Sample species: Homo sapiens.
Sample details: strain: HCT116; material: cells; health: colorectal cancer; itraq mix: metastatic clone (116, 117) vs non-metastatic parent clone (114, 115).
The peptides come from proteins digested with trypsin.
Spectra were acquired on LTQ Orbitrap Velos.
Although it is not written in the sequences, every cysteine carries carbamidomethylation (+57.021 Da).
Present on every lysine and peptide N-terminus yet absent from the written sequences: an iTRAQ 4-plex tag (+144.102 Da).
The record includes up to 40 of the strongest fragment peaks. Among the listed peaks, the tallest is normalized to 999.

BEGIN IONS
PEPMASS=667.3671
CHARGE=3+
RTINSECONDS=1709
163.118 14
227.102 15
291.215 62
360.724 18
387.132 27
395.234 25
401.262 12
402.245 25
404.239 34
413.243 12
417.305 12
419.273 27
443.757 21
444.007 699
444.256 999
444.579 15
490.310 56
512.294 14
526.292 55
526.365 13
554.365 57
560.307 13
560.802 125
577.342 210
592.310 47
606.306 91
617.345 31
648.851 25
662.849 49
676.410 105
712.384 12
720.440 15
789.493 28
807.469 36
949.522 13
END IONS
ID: KHPSSPECLVSAQK, probability 99%
Theoretical neutral mass: 1999.0886 Da
Mass error: -4.6 ppm
Matched intensity: 32%
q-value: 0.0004
Protein match: Nuclear mitotic apparatus protein 1 (NUMA1, Q14980)
Protein's organism: Homo sapiens
Precursor neutral mass: 1999.079 Da
Fragment ions: 577.342 (y4); 676.410 (y5); 606.306 (b8++); 291.215 (y1); 554.365 (b2); 490.310 (y3); 526.292 (b7++); 662.849 (b9++); 807.469 (b5-H2O); 404.239 (b5-H2O++); 789.493 (y6); 419.273 (y2); 387.132 (PEC internal); 402.245 (y2-NH3); 360.724 (b4-H2O++); 720.440 (b4-H2O); 949.522 (y7); 526.365 (a2); 413.243 (b5++); 401.262 (y2-H2O); 712.384 (b10++); 417.305 (b1)